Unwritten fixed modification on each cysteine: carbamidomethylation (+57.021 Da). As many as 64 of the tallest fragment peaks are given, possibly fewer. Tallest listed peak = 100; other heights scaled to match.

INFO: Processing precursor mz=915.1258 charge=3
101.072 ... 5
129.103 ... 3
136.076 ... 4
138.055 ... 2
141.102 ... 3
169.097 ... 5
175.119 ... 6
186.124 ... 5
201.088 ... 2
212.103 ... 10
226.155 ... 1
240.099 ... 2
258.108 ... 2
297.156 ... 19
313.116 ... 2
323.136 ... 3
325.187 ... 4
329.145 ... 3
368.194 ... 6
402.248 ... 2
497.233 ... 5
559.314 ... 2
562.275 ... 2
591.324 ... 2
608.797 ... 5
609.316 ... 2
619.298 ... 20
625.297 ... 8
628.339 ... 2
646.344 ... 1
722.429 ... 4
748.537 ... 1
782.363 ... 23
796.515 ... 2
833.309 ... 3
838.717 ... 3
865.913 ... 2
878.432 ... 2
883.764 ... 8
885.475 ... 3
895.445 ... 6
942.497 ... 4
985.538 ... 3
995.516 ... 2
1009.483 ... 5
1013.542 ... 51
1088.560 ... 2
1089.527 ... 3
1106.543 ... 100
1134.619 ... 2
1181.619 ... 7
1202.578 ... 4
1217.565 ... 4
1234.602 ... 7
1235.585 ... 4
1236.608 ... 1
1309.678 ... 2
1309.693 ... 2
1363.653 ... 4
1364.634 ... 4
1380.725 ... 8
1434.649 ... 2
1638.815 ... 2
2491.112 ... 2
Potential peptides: {"KPNPATIYGAPAQAEQPNLYGCNIR": "99%"}
Elemental formula: C120H187N35O37S
Bonds covered: 18 of 24
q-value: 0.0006
Organism: Trypanosoma brucei
Observed mass: 2742.356 Da
Stretches of unproven order: K1-P2, P4-I7, P11-A12, N23-I24
Peak identities: 1106.543 y9, 1013.542 b10, 782.363 y6, 619.298 y5, 297.156 int(PAQ), 212.103 int(PN), 625.297 int(PAQAEQ), 1380.725 b14, 1234.602 y10, 1181.619 b12, 895.445 y7, 175.119 y1, 368.194 int(APAQ), 101.072 imm. Q, 169.097 int(PA), 497.233 int(PAQAE), 1009.483 y8, 722.429 b7, 1202.578 y22++, 325.187 int(PNL), 942.497 b9, 136.076 imm. Y, 1217.565 y10-NH3, 1363.653 y11, 1089.527 y9-NH3, 329.145 int(QAE), 885.475 b8, 141.102 int(PA-CO), 995.516 b10-H2O, 402.248 y3, 562.275 y4, 1309.693 b13, 258.108 int(EQ), 240.099 int(EQ-H2O), 201.088 int(AE), 878.432 y7-NH3, 591.324 b12++, 865.913 y15++, 646.344 b13-H2O++, 226.155 b2

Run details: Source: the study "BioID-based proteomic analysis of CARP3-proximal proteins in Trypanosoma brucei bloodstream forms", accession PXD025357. The sample was taken from Trypanosoma brucei. Sample details: material: cells; time: bloodstream form. Protease for the digest: trypsin. Source instrument: Q Exactive. Fragment m/z values are singly charged equivalents where a charge could be assigned, and as recorded otherwise.